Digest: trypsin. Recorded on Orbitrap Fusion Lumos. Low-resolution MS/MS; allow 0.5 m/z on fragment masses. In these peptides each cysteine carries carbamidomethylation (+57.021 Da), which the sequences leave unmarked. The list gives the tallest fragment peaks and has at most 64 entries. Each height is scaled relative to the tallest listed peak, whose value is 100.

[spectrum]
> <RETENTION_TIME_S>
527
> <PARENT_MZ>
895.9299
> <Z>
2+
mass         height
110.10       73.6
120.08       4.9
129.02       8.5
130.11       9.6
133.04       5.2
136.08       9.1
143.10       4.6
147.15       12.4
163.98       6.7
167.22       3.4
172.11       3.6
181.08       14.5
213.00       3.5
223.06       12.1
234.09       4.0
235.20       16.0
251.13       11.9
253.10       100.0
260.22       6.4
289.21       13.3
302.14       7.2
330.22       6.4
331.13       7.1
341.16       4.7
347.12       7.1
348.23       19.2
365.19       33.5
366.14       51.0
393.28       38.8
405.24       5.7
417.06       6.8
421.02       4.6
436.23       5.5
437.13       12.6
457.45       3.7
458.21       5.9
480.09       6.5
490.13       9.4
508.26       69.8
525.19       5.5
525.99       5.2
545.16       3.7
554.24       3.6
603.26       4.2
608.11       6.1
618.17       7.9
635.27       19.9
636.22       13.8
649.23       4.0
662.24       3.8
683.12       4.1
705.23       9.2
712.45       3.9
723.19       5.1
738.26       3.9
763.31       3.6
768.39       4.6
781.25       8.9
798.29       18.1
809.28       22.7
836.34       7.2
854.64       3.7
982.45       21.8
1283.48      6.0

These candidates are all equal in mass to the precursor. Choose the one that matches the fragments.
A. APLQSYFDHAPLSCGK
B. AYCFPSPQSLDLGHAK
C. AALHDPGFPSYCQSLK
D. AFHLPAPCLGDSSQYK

The answer is C, AALHDPGFPSYCQSLK. Totals of matched b and y ions: 1 for A, 4 for B, 15 for C and 3 for D.

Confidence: confident, 99%
Peak assignments:
| m/z | ion |
|---|---|
| 110.10 | imm H |
| 508.26 | b5 |
| 393.28 | b4 |
| 365.19 | a4 |
| 809.28 | b8 |
| 982.45 | y8 |
| 635.27 | y5 |
| 798.29 | y6 |
| 147.15 | y1 |
| 130.11 | y1-NH3 |
| 490.13 | b5-H2O |
| 136.08 | imm Y |
| 781.25 | y6-NH3 or a8 |
| 129.02 | y1-H2O |
| 347.12 | y3 |
| 260.22 | y2 |
| 330.22 | y3-NH3 |
| 1283.48 | y11 |
| 458.21 | y4-NH3 |
| 120.08 | imm F |
| 768.39 | y13++ |
| 143.10 | b2 |
| 662.24 | b7 |